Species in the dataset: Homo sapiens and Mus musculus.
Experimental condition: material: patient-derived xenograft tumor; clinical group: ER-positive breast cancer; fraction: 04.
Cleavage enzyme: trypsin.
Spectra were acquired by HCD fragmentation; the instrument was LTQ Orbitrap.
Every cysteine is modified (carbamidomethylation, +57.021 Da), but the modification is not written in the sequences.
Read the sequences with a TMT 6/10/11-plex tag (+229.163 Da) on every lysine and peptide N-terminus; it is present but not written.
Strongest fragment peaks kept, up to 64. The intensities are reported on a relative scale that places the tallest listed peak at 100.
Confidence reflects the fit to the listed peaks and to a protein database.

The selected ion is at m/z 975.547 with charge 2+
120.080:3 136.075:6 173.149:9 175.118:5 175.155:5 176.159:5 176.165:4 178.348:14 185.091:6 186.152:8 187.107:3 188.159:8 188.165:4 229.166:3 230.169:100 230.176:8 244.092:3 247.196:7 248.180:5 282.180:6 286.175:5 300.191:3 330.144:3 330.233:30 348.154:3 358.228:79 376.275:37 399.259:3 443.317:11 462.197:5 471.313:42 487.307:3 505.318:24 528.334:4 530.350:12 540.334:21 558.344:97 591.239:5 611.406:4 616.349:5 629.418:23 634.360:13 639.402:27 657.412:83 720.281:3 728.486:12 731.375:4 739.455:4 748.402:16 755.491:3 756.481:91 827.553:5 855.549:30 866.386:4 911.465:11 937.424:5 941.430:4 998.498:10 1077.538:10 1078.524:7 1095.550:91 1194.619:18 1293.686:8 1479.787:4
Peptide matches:
1. QLSVVVPSYNEEK, probability 0.99
Molecular formula: C82[13C]8H146N18[15N]2O27
Cleavages seen: 12 of 12
Assignments:
136.075,Imm-Y
185.091,internal PS
187.107,internal SV
230.169,intact tag
244.092,internal NE
282.180,internal LSV-H2O
286.175,internal SVV
300.191,internal LSV
330.144,internal PSY-H2O
330.233,a1
348.154,internal PSY
358.228,b1
376.275,y1
399.259,internal LSVV
443.317,a2
462.197,internal PSYN
471.313,b2
487.307,y2-H2O
505.318,y2
530.350,a3
540.334,b3-H2O
558.344,b3
591.239,internal PSYNE
616.349,y3-H2O
629.418,a4
634.360,y3
639.402,b4-H2O
657.412,b4
720.281,internal PSYNEE
728.486,a5
731.375,y4-NH3
739.455,b5-NH3
748.402,y4
756.481,b5
827.553,a6
855.549,b6
911.465,y5
998.498,y6
1077.538,y7-H2O
1078.524,y7-NH3
1095.550,y7
1194.619,y8
1293.686,y9
1479.787,y11